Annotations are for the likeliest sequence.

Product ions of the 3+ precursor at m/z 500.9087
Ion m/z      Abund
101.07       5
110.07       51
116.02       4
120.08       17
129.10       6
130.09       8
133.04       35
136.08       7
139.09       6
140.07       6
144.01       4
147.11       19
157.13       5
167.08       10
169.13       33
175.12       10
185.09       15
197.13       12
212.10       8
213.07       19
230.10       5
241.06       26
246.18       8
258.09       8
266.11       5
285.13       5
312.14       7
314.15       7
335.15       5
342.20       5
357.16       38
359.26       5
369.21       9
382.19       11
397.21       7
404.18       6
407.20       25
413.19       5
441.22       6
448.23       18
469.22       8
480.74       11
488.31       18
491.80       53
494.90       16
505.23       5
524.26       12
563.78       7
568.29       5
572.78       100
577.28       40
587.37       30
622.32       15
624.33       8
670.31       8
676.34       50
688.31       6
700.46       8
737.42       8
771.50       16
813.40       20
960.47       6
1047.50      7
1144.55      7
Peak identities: 175.12: y1 | 335.15: y2 | 448.23: y3 | 577.28: y4 | 676.34: y5 | 813.40: y6 | 407.20: y6++ | 960.47: y7 | 480.74: y7++ | 1047.50: y8 | 524.26: y8++ | 1144.55: y9 | 572.78: y9++ | 382.19: y9+++ | 622.32: y10++ | 258.09: b2 | 357.16: b3 | 688.31: b6 | 413.19: b7++ | 563.78: y9-H2O++ | 670.31: b6-H2O | 404.18: b7-H2O++ | 133.04: a1 | 230.10: a2 | 494.90: parent-H2O+++ | 167.08: int. PS-H2O | 169.13: int. PV-CO | 185.09: int. PS | 197.13: int. PV | 285.13: int. FH | 342.20: int. VEL | 469.22: int. PSFH | 568.29: int. PSFHV | 110.07: Imm-H | 120.08: Imm-F
Best hit: C[+57.0215]PVPSFHVELC[+57.0215]R (99%)
Mods: carbamidomethylation on C1 and carbamidomethylation on C11; Formula: C65H101N19O18S2; Calculated monoisotopic mass: 1499.7013 Da; Explained intensity: 66%; Backbone bonds with an ion: 10 of 11; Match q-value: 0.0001; Observed mass: 1499.704 Da; Order not shown by the fragments: C1-P2

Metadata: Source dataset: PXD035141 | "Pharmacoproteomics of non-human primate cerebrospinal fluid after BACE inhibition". Derived from Macaca mulatta. Sample details: material: cerebrospinal fluid. The sample was digested using trypsin. Run on Q Exactive, fragmented with HCD.